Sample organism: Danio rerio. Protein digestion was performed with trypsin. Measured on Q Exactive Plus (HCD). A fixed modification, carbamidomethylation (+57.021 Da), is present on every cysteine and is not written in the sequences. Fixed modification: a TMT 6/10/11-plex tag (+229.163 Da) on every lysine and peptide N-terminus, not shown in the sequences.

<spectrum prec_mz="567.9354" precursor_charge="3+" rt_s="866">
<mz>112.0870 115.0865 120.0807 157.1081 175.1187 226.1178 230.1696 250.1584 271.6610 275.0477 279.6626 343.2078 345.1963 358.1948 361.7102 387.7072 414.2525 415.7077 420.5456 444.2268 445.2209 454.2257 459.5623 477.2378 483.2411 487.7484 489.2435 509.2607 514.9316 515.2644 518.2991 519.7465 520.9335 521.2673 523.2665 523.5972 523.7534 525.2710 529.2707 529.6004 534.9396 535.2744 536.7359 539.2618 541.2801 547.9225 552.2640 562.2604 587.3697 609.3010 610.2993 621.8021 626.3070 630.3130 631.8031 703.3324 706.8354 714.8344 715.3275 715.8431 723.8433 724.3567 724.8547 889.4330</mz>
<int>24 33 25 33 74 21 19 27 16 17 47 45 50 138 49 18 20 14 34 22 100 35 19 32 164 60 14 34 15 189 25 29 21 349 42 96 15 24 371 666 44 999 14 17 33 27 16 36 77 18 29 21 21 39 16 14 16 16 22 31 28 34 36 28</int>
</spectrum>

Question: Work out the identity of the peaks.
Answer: 175.1187 y1, 343.2078 y3, 250.1584 y4++, 358.1948 y6++, 415.7077 y7++, 345.1963 b1, 279.6626 b3++, 157.1081 y1-H2O, 523.7534 y9-H3PO4++, 630.3130 y11-H3PO4++, 387.7072 b5-H3PO4++, 889.4330 b6-H3PO4, 445.2209 b6-H3PO4++, 535.2744 precursor-H3PO4+++, 562.2604 precursor-NH3+++, 112.0870 imm R-NH3, 120.0807 imm F, 230.1696 cleaved tag

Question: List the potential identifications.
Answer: DGRFS[Phospho]DSERPAR (very high)

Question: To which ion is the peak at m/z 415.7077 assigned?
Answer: At m/z 415.7077: y7++, corresponding to the last 7 residues (DSERPAR), charge 2+.

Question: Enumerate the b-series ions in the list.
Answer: b1 and b3.

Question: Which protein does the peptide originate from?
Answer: RNA-binding protein 15 (rbm15, F1RCY7), residues 598 to 609.